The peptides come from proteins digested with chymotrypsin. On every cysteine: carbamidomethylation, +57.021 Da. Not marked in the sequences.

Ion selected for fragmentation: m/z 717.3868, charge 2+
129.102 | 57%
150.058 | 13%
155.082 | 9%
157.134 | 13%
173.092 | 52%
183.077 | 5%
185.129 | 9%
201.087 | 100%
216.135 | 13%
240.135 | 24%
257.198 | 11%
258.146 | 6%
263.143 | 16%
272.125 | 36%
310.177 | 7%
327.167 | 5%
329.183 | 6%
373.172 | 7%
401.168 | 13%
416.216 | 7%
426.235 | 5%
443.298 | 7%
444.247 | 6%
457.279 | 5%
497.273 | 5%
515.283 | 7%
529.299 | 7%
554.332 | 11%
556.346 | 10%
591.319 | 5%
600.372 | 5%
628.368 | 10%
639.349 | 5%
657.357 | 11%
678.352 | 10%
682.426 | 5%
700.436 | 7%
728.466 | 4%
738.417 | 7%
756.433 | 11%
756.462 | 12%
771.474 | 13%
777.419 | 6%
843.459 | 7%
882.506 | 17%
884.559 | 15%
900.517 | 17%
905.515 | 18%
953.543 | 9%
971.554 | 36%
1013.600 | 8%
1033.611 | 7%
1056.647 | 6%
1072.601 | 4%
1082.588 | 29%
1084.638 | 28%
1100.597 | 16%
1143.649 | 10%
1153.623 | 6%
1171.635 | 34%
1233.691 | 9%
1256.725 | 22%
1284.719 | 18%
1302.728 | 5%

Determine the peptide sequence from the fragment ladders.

Taking the precursor at m/z 717.3868 with its charge of 2+, we get a neutral mass of 1432.759 Da.

The y ladder begins at 19.018 (water plus a proton) and is read from the C-terminus:
y1 150.058: +131.040 = M
y2 263.143: +113.085 = L/I
y 591.319: +328.176 = an open gap
y 678.352: +87.033 = S
y 777.419: +99.067 = V
y 905.515: +128.096 = K
y 1033.611: +128.096 = K
y 1233.691: +200.080 = a gap consistent with A + E
Remainder from the last y ion to MH+: 200.08 = a gap consistent with A + E

Series: b; read from: N-terminus; start: a proton (1.007):
b2 201.087: +200.080 = a gap consistent with A + E
b3 272.125: +71.038 = A
b4 401.168: +129.043 = E
b6 657.357: +256.189 = maybe K + K
b7 756.433: +99.076 = V
b8 843.459: +87.026 = S
b9 971.554: +128.095 = K
b10 1100.597: +129.043 = E
b11 1171.635: +71.038 = A
b12 1284.719: +113.084 = L/I
Remaining mass between the last b ion and MH+ - H2O: 131.04 = M

What the steps support is [200.080]AEKKVSKEALM; they leave the rest open. Read L as L or I.

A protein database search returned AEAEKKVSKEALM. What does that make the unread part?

Gap 200.080 -> AE (200.080)
Calculated mass 1432.760 Da; observed 1432.759 Da.

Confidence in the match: 99%
Fragment ions: y1 (150.058), internal AL-CO (157.134), a2 (173.092), b2-H2O (183.077), internal AL (185.129), b2 (201.087), internal SK (216.135), internal EK-H2O (240.135), internal KK (257.198), internal EK (258.146), y2 (263.143), b3 (272.125), b6(2+) (329.183), a4 (373.172), b4 (401.168), internal SKEA (416.216), internal KKVS (443.298), internal VSKE (444.247), internal AEKK (457.279), y5 (591.319), b6-H2O (639.349), b6 (657.357), y6 (678.352), b7-H2O (738.417), b7 (756.433), y7 (777.419), b8 (843.459), y8 (905.515), b9-H2O (953.543), b9 (971.554), y9 (1033.611), a10 (1072.601), b10-H2O (1082.588), b10 (1100.597), b11-H2O (1153.623), b11 (1171.635), y11 (1233.691), a12 (1256.725), b12 (1284.719)